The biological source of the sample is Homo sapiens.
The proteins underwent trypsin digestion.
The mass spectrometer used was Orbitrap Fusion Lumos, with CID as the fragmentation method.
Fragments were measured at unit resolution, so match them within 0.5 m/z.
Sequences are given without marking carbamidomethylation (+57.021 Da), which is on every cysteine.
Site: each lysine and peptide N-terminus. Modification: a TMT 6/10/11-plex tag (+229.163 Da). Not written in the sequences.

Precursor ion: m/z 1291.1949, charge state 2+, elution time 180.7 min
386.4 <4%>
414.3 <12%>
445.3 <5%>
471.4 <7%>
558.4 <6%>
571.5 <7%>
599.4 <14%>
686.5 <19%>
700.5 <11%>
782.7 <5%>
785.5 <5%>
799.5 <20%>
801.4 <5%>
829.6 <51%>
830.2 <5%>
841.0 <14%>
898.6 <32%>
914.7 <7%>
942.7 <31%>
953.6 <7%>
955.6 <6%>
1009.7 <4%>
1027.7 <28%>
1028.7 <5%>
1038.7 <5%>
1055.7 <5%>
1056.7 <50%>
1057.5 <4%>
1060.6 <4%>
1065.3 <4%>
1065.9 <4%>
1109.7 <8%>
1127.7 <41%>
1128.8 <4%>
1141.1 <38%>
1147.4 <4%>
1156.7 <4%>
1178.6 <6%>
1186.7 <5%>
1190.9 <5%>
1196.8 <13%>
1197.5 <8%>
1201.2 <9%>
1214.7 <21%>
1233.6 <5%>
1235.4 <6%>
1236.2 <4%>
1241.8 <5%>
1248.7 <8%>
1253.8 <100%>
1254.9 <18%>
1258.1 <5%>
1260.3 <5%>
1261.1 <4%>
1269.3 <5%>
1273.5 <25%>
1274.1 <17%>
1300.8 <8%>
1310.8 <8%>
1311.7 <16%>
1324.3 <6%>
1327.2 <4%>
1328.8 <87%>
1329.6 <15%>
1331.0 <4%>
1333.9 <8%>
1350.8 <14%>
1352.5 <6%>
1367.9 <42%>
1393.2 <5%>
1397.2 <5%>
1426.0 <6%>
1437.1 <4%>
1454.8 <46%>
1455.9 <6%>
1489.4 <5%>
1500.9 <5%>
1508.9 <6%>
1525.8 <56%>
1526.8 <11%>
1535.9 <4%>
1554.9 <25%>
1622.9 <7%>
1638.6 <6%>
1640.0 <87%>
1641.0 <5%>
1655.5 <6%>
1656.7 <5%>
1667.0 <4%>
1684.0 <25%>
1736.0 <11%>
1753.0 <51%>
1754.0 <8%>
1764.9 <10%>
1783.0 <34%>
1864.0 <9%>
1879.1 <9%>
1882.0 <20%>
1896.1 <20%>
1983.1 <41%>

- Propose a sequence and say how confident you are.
  AIGQTELNASNPEEVLQLAAQR
Confidence in the match: high

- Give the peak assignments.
  1253.8 y11
1328.8 b11
1640.0 y15
1525.8 y14
829.6 b6
1753.0 y16
1056.7 b8
1454.8 y13
1367.9 y12
1127.7 b9
1983.1 y18
1141.1 y21^2
1783.0 b15
898.6 y8
942.7 b7
1027.7 y9
1684.0 b14
1554.9 b13
1214.7 b10
1896.1 b16
799.5 y7
1882.0 y17
686.5 y6
1254.9 y11 iso1
1311.7 b11-NH3
1329.6 b11 iso1
599.4 b4
1350.8 y12-NH3
1196.8 b10-H2O
414.3 b2
1736.0 y16-NH3
1526.8 y14 iso1
700.5 b5
1764.9 b15-H2O
1879.1 b16-NH3
1864.0 y17-H2O
1109.7 b9-H2O
1310.8 b11-H2O
1754.0 y16 iso1
1300.8 a11
1622.9 y15-NH3
571.5 a4
914.7 a7
471.4 b3
1508.9 y14-NH3
558.4 y5
1455.9 y13 iso1
1038.7 b8-H2O
445.3 y4
1186.7 a10
1641.0 y15 iso1
1156.7 y10
1128.8 b9 iso1
1057.5 b8 iso1
1667.0 b14-NH3
386.4 a2
1009.7 y9-H2O